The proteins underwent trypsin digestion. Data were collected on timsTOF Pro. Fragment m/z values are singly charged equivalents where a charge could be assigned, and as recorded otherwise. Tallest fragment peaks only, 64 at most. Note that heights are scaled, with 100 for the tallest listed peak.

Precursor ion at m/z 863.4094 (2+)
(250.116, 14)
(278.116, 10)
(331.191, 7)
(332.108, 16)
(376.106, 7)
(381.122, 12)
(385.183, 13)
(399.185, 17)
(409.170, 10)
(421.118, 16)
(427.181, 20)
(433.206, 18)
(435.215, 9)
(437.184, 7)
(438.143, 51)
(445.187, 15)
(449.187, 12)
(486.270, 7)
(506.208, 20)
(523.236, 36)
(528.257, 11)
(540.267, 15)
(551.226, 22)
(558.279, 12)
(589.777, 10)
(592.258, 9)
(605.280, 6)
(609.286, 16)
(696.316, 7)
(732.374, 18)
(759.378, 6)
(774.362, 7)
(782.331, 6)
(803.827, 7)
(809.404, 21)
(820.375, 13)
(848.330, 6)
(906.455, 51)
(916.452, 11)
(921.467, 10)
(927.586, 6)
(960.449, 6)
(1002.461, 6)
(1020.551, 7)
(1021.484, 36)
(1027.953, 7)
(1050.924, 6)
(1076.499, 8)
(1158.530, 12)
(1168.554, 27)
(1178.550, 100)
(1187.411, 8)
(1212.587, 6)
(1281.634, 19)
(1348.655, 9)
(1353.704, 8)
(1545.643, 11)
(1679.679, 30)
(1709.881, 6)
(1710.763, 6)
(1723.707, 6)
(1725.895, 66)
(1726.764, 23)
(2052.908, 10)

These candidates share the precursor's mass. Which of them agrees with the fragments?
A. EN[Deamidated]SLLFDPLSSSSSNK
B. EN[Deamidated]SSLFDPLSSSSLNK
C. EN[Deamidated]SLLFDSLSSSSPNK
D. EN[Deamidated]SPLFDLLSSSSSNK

A, EN[Deamidated]SLLFDPLSSSSSNK. b and y ions matched to peaks: 12 for A, 1 for B, 8 for C and 5 for D.

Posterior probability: 0.95
Fragment assignments: 906.455: y(9), 1021.484: y(10), 1168.554: y(11), 809.404: y(8), 427.181: b(4)-H2O, 1281.634: y(12), 732.374: y(14)-H2O²⁺, 332.108: b(3), 609.286: y(6), 445.187: b(4), 540.267: b(5)-H2O, 820.375: b(7), 558.279: b(5), 435.215: y(4), 592.258: y(6)-NH3, 696.316: y(7)